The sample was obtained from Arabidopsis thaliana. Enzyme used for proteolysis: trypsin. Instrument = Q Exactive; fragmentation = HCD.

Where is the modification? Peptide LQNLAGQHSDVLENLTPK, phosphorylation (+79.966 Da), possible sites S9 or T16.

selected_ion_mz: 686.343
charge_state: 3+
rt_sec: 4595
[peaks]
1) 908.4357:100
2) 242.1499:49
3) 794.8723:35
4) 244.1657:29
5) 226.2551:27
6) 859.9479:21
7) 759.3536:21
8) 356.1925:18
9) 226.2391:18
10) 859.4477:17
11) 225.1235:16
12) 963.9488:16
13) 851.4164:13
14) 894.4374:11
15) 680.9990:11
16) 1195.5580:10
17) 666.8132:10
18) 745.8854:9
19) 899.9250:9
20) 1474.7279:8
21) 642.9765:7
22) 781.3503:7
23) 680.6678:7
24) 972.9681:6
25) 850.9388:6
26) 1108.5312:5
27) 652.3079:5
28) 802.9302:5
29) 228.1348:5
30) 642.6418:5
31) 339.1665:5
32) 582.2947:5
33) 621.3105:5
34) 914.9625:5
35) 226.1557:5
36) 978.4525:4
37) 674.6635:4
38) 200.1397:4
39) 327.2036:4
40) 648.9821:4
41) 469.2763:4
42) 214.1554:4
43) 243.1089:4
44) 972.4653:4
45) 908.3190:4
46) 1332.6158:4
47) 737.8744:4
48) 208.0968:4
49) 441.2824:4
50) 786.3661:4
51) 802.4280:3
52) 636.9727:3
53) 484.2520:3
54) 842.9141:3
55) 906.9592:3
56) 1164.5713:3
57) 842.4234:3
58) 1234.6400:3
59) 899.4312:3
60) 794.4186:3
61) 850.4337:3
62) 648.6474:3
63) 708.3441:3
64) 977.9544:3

The site is T16, and the peptide is written LQNLAGQHSDVLENLT(ph)PK. Judged by y6+ at 781.3503, y7+ at 894.4374 and y9+ at 1108.5312, the fit is to T16 and not to S9.

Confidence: confident
Fragment ions:
ion	m/z
y16++	908.44
b2+	242.15
y14++	794.87
y2+	244.17
y16-H3PO4++ 13C	859.95
y13++	759.35
b3+	356.19
y16-H3PO4++	859.45
b2-NH3+	225.12
y17-NH3++	963.95
y15++	851.42
y7+	894.44
parent-NH3+++ 13C	681.00
y10+	1195.56
y11++	666.81
y14-H3PO4++	745.89
y16-NH3++	899.93
y6+	781.35
parent-NH3+++	680.67
y17++ 13C	972.97
y9+	1108.53
y5+	652.31
y15-H3PO4++ 13C	802.93
int. NL	228.13
b3-NH3+	339.17
b11++	582.29
y2-H2O+	226.16
int. NL-CO	200.14
y3-H3PO4+	327.20
y17+++ 13C	648.98
b4+	469.28
a2+	214.16
int. QN	243.11
y17++	972.47
y11+	1332.62
a4+	441.28
y14-NH3++	786.37
y15-H3PO4++	802.43
b17-H3PO4++	906.96
y11-H3PO4+	1234.64
y16-H2O++	899.43
y17+++	648.65